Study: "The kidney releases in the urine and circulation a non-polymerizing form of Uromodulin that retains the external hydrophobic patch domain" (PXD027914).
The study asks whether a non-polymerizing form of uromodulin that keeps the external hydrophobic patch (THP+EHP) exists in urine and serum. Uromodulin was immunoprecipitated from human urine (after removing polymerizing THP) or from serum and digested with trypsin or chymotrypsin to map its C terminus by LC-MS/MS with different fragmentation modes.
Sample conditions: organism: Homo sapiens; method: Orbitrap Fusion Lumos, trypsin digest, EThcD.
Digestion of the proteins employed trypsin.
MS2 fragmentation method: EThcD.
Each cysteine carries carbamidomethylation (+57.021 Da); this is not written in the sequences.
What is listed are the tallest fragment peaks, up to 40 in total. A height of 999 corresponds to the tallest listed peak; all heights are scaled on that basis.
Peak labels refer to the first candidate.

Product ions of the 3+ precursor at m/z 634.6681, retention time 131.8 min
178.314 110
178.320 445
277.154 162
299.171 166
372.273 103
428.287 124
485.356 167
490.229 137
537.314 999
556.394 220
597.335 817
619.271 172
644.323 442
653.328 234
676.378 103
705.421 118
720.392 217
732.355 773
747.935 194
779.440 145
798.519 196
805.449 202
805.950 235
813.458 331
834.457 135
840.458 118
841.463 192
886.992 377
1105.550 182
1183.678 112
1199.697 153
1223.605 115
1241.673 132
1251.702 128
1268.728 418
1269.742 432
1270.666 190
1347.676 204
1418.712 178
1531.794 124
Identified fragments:
ion	m/z
y5	597.335
y5(2+)	299.171
y8	840.458
c12	1223.605
Peptide: VGESAMLNFIGSVPPVER
Posterior probability: 60%
Observed mass: 1900.982 Da